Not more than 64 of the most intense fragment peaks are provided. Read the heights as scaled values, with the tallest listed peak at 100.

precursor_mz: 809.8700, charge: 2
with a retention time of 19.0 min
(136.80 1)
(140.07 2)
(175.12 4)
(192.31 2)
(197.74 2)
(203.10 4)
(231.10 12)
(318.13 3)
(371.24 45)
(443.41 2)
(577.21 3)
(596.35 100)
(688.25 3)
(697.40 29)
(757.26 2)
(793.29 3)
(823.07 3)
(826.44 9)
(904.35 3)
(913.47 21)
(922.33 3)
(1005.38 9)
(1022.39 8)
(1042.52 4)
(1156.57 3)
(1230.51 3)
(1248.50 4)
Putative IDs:
1. TESGSDQ[Deamidated]SETPGAPVR [probable]
Mods: deamidation on Q7
Formula: C64H103N19O30
Calculated monoisotopic mass: 1617.7118 Da
Precursor mass error: +8.4 ppm
Protein: Oxysterol-binding protein-related protein 5 (OSBPL5, Q9H0X9)
Protein positions: 323-338
Protein's organism: Homo sapiens
Observed mass: 1617.725 Da
Residues whose order the peaks leave open: T1-E2, G4-D6, P11-A13, P14-V15
Marked peaks: 175.12 is y1; 371.24 is y3; 596.35 is y6; 697.40 is y7; 826.44 is y8; 913.47 is y9; 1042.52 is y10; 231.10 is b2; 318.13 is b3; 577.21 is b6; 793.29 is b8; 922.33 is b9; 1248.50 is b13; 1005.38 is b10-H2O; 203.10 is a2

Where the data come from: Species sampled: Homo sapiens. Peptides were generated by digestion with trypsin. Fragmentation by HCD.